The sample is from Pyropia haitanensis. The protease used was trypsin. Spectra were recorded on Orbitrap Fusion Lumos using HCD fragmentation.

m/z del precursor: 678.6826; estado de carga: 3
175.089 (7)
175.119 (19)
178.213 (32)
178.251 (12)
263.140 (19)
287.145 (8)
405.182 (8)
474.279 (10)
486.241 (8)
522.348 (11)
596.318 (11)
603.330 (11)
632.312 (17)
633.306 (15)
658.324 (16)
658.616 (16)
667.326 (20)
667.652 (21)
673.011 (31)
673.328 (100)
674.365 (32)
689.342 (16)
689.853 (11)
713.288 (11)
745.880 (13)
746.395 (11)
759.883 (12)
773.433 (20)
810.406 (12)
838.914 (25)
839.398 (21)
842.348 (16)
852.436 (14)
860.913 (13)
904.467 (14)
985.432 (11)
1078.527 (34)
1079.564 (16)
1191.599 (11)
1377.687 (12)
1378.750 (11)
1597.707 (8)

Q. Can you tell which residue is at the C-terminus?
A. That is arginine (R).

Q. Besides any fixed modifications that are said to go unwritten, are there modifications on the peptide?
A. None to report.

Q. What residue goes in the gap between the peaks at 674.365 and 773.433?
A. The residue mass of valine (V) is 99.068, which matches the gap of 99.068.

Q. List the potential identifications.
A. LSNTQLDALSSMVAEGNKR
Probability: 0.99

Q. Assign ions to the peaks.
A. y(1) (175.119) | SSMV internal (405.182) | y(4) (474.279) | y(11)++ (596.318) | y(5) (603.330) | precursor-NH3+++ (673.011) | y(6) (674.365) | y(13)++ (689.342) | y(14)++ (745.880) | y(7) (773.433) | y(8) (904.467) | y(10) (1078.527) | y(11) (1191.599) | y(13) (1377.687)